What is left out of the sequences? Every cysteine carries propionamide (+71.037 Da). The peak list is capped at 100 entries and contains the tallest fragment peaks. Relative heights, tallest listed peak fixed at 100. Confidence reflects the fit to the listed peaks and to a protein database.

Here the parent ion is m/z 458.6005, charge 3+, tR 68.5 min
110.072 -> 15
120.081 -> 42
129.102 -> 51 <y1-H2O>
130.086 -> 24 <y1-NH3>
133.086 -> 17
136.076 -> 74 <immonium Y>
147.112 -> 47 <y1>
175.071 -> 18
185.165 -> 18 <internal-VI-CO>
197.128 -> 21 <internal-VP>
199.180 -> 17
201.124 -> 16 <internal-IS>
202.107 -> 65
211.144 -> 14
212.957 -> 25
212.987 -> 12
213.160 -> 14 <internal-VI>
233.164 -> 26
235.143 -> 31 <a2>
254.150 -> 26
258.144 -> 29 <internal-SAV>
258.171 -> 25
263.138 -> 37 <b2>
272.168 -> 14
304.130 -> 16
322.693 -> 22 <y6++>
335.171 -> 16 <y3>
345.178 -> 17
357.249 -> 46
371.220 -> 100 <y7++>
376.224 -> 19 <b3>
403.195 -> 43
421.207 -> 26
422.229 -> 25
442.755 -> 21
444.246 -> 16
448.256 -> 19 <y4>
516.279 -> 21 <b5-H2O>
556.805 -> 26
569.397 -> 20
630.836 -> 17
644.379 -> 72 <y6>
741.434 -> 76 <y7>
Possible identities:
1) YVISAVPPVLGMK (99%)
Elemental formula: C65H108N14O16S | Theoretical neutral mass: 1372.7788 Da | Error: +0.6 ppm | Matched intensity: 55% | Bond coverage: 7 of 12 | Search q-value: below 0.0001 | From protein: Amine oxidase [flavin-containing] B (MAOB, P56560) | Location: 259-271 | Organism: Bos taurus | Measured neutral mass: 1372.780 Da | Residues whose order the peaks leave open: Y1-V2, S4-V6, P8-V9, G11-M12
Likely interfering peptide: SSVAVPYVIVPLK [z=3] - b2 175.071, b4 345.178, y3 357.249, b5 444.246, y5 569.397

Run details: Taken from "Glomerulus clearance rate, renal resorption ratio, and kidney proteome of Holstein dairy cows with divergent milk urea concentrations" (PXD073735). The analysed material came from Bos taurus. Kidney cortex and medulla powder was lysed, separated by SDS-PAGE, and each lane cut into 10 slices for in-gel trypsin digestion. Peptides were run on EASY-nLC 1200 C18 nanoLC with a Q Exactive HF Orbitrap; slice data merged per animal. The sample: strain: German Holstein; material: kidney cortex and medulla; medium: total mixed ration, 15% crude protein. Protein digestion was performed with trypsin. Instrument | Q Exactive HF.